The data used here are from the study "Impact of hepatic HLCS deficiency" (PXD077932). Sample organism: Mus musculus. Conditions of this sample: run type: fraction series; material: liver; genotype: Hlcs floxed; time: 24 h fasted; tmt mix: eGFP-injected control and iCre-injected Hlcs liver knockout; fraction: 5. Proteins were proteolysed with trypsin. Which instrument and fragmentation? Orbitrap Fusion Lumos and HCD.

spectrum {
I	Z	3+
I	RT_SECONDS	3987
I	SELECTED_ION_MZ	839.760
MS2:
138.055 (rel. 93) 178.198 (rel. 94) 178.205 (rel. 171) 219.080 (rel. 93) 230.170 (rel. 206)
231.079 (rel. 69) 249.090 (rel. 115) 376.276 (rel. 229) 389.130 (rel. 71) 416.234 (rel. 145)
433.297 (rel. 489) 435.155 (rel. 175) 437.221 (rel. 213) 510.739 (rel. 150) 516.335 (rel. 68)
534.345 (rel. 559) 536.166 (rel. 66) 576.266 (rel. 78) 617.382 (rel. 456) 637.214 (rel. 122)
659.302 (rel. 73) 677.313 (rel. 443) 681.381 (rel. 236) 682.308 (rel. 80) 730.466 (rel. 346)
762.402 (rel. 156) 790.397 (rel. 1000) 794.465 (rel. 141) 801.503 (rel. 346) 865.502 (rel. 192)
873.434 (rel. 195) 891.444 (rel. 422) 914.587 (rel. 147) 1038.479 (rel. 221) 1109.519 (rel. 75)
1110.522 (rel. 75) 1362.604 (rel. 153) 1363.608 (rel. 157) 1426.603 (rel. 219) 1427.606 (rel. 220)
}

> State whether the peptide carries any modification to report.
Yes, as follows: a TMT 6/10/11-plex tag on the N-terminus, carbamidomethylation on C3, oxidation on M7, oxidation on M16 and a TMT 6/10/11-plex tag on K19.

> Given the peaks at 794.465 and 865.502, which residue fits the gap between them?
Peak-to-peak difference 71.037; matches alanine (A), residue mass 71.037.

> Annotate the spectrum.
y1	376.276
y2	433.297
y3	534.345
y4	681.381
y5	794.465
y6	865.502
b2	416.234
b3	576.266
b4	677.313
b5	790.397
b6	891.444
b7	1038.479
b8	1109.519
b11	1426.603
y3-H2O	516.335
y4-CH4SO	617.382
y5-CH4SO	730.466
y6-CH4SO	801.503
y7-CH4SO	914.587
b4-H2O	659.302
b6-H2O	873.434
b11-CH4SO	1362.604
a5	762.402
int(M(ox)A)	219.080
int(TM(ox)-H2O)	231.079
int(TM(ox))	249.090
int(ADSD)	389.130
int(TM(ox)AD)	435.155
cleaved tag	230.170
b8 isotope	1110.522
b11-CH4SO isotope	1363.608
b11 isotope	1427.606

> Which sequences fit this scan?
- (tmt)-ADC(cam)TITM(ox)ADSDLLALM(ox)TGK(tmt) 0.99

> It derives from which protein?
Sterol carrier protein 2 (Scp2, P32020), residues 493 to 511.